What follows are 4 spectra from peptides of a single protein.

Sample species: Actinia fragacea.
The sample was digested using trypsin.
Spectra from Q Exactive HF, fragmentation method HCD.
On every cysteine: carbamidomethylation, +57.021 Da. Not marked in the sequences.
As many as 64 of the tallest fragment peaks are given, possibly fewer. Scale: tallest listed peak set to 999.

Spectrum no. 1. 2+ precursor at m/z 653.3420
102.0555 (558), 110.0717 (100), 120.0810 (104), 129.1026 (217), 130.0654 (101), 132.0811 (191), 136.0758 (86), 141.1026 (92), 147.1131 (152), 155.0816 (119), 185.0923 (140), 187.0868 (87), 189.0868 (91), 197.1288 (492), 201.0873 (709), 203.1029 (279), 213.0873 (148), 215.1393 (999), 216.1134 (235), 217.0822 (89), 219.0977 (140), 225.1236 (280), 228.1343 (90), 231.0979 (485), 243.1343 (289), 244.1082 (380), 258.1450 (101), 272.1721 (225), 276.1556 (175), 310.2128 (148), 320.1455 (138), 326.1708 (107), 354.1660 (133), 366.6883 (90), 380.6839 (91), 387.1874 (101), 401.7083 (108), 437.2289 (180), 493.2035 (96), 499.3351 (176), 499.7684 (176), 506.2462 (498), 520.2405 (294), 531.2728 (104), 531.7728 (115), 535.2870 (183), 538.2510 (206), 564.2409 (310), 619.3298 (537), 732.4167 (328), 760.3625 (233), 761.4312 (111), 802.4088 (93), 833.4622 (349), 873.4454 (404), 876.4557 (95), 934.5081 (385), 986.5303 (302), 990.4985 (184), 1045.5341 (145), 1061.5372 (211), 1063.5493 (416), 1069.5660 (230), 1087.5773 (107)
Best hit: ELETTIITQ(deam)EK
Conf.: 98%
Close rivals: none
Peak labels:
102.0555 558 a1+
110.0717 100 ?
120.0810 104 ?
129.1026 217 y1-H2O+
130.0654 101 ?
132.0811 191 ?
136.0758 86 ?
141.1026 92 ?
147.1131 152 y1+
155.0816 119 ?
185.0923 140 ?
187.0868 87 ?
189.0868 91 ?
197.1288 492 ?
201.0873 709 ?
203.1029 279 ?
213.0873 148 ?
215.1393 999 a2+
216.1134 235 ?
217.0822 89 ?
219.0977 140 ?
225.1236 280 b2-H2O+
228.1343 90 ?
231.0979 485 ?
243.1343 289 b2+
244.1082 380 ?
258.1450 101 y2-H2O+
272.1721 225 ?
276.1556 175 y2+
310.2128 148 ?
320.1455 138 ?
326.1708 107 ?
354.1660 133 b3-H2O+
366.6883 90 ?
380.6839 91 ?
387.1874 101 y3-H2O+
401.7083 108 ?
437.2289 180 ?
493.2035 96 ?
499.3351 176 ?
499.7684 176 ?
506.2462 498 y4+
520.2405 294 ?
531.2728 104 ?
531.7728 115 ?
535.2870 183 ?
538.2510 206 ?
564.2409 310 ?
619.3298 537 y5+
732.4167 328 y6+
760.3625 233 ?
761.4312 111 ?
802.4088 93 ?
833.4622 349 y7+
873.4454 404 ?
876.4557 95 ?
934.5081 385 y8+
986.5303 302 ?
990.4985 184 ?
1045.5341 145 y9-H2O+
1061.5372 211 ?
1063.5493 416 y9+
1069.5660 230 ?
1087.5773 107 ?

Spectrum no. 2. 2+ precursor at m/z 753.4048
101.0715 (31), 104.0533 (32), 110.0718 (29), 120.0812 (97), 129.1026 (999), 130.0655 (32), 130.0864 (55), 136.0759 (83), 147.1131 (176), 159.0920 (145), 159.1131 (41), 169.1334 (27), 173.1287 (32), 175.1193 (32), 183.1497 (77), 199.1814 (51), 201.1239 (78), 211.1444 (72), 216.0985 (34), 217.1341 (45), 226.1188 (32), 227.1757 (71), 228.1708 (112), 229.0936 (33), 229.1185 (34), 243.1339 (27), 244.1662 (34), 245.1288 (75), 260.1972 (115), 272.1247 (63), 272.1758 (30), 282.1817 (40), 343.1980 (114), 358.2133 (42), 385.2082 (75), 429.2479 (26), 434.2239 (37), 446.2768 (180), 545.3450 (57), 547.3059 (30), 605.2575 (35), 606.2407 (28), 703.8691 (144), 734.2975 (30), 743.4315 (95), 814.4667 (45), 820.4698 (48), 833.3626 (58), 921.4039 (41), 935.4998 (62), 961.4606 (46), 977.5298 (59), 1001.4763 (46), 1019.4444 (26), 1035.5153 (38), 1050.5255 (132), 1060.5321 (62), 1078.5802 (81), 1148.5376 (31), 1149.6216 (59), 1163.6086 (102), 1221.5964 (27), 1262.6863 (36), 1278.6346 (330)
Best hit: VKDLDDFQVWLK
Conf.: 99%
Close rivals: none
Peak labels:
101.0715 31 immonium Q
104.0533 32 ?
110.0718 29 ?
120.0812 97 immonium F
129.1026 999 y1-H2O+
130.0655 32 ?
130.0864 55 y1-NH3+
136.0759 83 ?
147.1131 176 y1+
159.0920 145 immonium W
159.1131 41 ?
169.1334 27 ?
173.1287 32 ?
175.1193 32 ?
183.1497 77 ?
199.1814 51 ?
201.1239 78 int. DL-CO
211.1444 72 b2-NH3+
216.0985 34 ?
217.1341 45 ?
226.1188 32 ?
227.1757 71 ?
228.1708 112 b2+
229.0936 33 ?
229.1185 34 int. DL
243.1339 27 ?
244.1662 34 ?
245.1288 75 ?
260.1972 115 y2+
272.1247 63 ?
272.1758 30 ?
282.1817 40 ?
343.1980 114 b3+
358.2133 42 ?
385.2082 75 ?
429.2479 26 y3-NH3+
434.2239 37 ?
446.2768 180 y3+
545.3450 57 y4+
547.3059 30 ?
605.2575 35 ?
606.2407 28 ?
703.8691 144 y11++
734.2975 30 ?
743.4315 95 ?
814.4667 45 ?
820.4698 48 y6+
833.3626 58 ?
921.4039 41 ?
935.4998 62 y7+
961.4606 46 b8+
977.5298 59 ?
1001.4763 46 ?
1019.4444 26 ?
1035.5153 38 ?
1050.5255 132 y8+
1060.5321 62 b9+
1078.5802 81 ?
1148.5376 31 ?
1149.6216 59 ?
1163.6086 102 y9+
1221.5964 27 ?
1262.6863 36 ?
1278.6346 330 y10+

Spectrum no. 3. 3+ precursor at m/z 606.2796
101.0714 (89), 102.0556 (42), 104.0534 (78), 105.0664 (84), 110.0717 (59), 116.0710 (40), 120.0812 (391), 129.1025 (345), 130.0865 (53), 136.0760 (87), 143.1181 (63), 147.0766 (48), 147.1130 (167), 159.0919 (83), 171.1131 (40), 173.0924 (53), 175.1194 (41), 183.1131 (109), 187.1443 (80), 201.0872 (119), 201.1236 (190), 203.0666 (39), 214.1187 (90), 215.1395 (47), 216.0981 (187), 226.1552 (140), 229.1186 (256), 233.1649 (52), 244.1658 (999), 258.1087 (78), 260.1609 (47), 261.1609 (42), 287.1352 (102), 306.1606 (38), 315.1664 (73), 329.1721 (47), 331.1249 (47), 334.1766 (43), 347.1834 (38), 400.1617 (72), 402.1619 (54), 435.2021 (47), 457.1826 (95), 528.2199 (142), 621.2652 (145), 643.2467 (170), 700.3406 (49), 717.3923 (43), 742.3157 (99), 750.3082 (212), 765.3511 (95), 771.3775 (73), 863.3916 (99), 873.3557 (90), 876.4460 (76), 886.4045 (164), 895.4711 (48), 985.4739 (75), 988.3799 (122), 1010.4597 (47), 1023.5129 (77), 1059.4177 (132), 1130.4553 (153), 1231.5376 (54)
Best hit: LDSQAADMVDAGHFDPK
Conf.: 99%
Close rivals: none
Peak labels:
101.0714 89 immonium Q
102.0556 42 ?
104.0534 78 immonium M
105.0664 84 ?
110.0717 59 immonium H
116.0710 40 ?
120.0812 391 immonium F
129.1025 345 y1-H2O+
130.0865 53 y1-NH3+
136.0760 87 ?
143.1181 63 ?
147.0766 48 ?
147.1130 167 y1+
159.0919 83 ?
171.1131 40 ?
173.0924 53 ?
175.1194 41 ?
183.1131 109 ?
187.1443 80 ?
201.0872 119 ?
201.1236 190 a2+
203.0666 39 ?
214.1187 90 ?
215.1395 47 ?
216.0981 187 ?
226.1552 140 y2-H2O+
229.1186 256 b2+
233.1649 52 ?
244.1658 999 y2+
258.1087 78 int. AAD
260.1609 47 ?
261.1609 42 ?
287.1352 102 int. SQA
306.1606 38 ?
315.1664 73 ?
329.1721 47 ?
331.1249 47 int. DSQ
334.1766 43 ?
347.1834 38 ?
400.1617 72 int. HFD
402.1619 54 int. DSQA
435.2021 47 ?
457.1826 95 int. GHFD
528.2199 142 ?
621.2652 145 ?
643.2467 170 ?
700.3406 49 y6+
717.3923 43 ?
742.3157 99 ?
750.3082 212 ?
765.3511 95 ?
771.3775 73 y7+
863.3916 99 ?
873.3557 90 ?
876.4460 76 ?
886.4045 164 y8+
895.4711 48 ?
985.4739 75 y9+
988.3799 122 ?
1010.4597 47 ?
1023.5129 77 ?
1059.4177 132 ?
1130.4553 153 ?
1231.5376 54 y11+

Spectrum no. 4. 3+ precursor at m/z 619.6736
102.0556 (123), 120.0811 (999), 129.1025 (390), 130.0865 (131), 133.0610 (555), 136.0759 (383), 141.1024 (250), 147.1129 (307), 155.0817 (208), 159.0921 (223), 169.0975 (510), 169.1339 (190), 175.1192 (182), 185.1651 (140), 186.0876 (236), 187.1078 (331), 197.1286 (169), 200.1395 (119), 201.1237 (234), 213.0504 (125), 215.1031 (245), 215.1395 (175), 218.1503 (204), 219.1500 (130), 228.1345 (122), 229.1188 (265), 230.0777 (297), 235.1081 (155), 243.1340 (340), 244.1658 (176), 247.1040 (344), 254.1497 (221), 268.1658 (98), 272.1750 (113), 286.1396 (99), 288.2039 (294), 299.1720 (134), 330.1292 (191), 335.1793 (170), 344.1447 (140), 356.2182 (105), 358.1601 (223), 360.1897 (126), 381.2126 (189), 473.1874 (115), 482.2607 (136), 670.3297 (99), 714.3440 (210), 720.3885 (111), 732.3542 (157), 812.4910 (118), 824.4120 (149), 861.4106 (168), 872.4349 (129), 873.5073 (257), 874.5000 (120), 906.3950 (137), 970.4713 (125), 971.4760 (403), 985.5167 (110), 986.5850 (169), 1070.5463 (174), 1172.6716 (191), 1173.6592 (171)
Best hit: VDDLELWIADKEVIAK
Conf.: 99%
Close rivals: none
Peak labels:
102.0556 123 immonium E
120.0811 999 ?
129.1025 390 y1-H2O+
130.0865 131 y1-NH3+
133.0610 555 ?
136.0759 383 ?
141.1024 250 ?
147.1129 307 y1+
155.0817 208 ?
159.0921 223 immonium W
169.0975 510 ?
169.1339 190 ?
175.1192 182 ?
185.1651 140 ?
186.0876 236 ?
187.1078 331 a2+
197.1286 169 ?
200.1395 119 y2-H2O+
201.1237 234 y2-NH3+
213.0504 125 ?
215.1031 245 b2+
215.1395 175 ?
218.1503 204 y2+
219.1500 130 ?
228.1345 122 ?
229.1188 265 ?
230.0777 297 ?
235.1081 155 ?
243.1340 340 ?
244.1658 176 ?
247.1040 344 ?
254.1497 221 ?
268.1658 98 ?
272.1750 113 ?
286.1396 99 ?
288.2039 294 ?
299.1720 134 ?
330.1292 191 b3+
335.1793 170 ?
344.1447 140 ?
356.2182 105 ?
358.1601 223 ?
360.1897 126 ?
381.2126 189 ?
473.1874 115 ?
482.2607 136 ?
670.3297 99 ?
714.3440 210 ?
720.3885 111 ?
732.3542 157 ?
812.4910 118 ?
824.4120 149 ?
861.4106 168 ?
872.4349 129 ?
873.5073 257 y8+
874.5000 120 ?
906.3950 137 ?
970.4713 125 ?
971.4760 403 ?
985.5167 110 ?
986.5850 169 y9+
1070.5463 174 ?
1172.6716 191 y10+
1173.6592 171 ?

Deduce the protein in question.
Spectrin beta chain (LOC116290061, A0A6P8HCV3, Actinia tenebrosa).